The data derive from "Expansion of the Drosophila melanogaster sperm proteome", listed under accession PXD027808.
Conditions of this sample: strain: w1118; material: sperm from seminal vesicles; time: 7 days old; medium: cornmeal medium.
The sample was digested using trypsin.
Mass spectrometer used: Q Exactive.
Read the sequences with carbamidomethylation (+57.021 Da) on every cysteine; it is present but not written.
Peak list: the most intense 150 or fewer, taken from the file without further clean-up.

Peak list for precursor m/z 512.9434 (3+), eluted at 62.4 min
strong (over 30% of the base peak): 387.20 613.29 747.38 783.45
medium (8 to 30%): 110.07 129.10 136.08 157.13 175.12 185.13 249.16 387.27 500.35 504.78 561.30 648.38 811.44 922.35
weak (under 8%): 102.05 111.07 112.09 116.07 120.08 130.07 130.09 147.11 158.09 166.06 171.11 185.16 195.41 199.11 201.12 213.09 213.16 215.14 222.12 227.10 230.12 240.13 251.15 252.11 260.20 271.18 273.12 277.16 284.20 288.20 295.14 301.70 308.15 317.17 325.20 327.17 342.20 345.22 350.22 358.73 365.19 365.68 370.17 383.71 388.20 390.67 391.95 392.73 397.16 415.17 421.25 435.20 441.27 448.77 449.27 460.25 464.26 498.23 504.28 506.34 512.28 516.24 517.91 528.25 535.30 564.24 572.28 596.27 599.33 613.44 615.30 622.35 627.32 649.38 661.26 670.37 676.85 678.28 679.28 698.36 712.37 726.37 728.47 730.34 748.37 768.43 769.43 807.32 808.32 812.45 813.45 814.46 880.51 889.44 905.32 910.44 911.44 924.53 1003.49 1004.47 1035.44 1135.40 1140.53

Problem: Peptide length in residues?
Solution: Peptide length = 13 residues.

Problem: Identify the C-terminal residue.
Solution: Residue: arginine (R).

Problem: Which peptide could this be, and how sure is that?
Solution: LAVIHNYLPEPDR
Reliability: 99%

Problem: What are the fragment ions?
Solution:
m/z 175.12: y1
m/z 387.20: y3
m/z 516.24: y4
m/z 613.29: y5
m/z 726.37: y6
m/z 889.44: y7
m/z 1003.49: y8
m/z 1140.53: y9
m/z 627.32: y10^2+
m/z 676.85: y11^2+
m/z 712.37: y12^2+
m/z 185.13: b2
m/z 284.20: b3
m/z 648.38: b6
m/z 811.44: b7
m/z 924.53: b8
m/z 158.09: y1-17
m/z 273.12: y2-17
m/z 370.17: y3-17
m/z 498.23: y4-18
m/z 596.27: y5-17
m/z 157.13: a2
m/z 783.45: a7
m/z 171.11: int AV
m/z 185.16: int VI-28
m/z 199.11: int PE-28
m/z 213.09: int PD
m/z 213.16: int VI
m/z 227.10: int PE
m/z 249.16: int YL-28
m/z 251.15: int IH
m/z 252.11: int HN
m/z 277.16: int YL
m/z 350.22: int VIH
m/z 365.19: int IHN
m/z 415.17: int HNY
m/z 421.25: int AVIH
m/z 464.26: int VIHN
m/z 528.25: int IHNY
m/z 102.05: imm E
m/z 110.07: imm H
m/z 112.09: imm R-17
m/z 136.08: imm Y
m/z 111.07: imm H 13C
m/z 388.20: y3 13C
m/z 649.38: b6 13C
m/z 812.45: b7 13C
Probable second peptide in the scan: YRDENEDILVLR (3+), giving y2 288.20, y3 387.27, b3 435.20, y4 500.35, b4 564.24, y5 613.44, b5 678.28, y6 728.47, b6 807.32, b7 922.35, b8 1035.44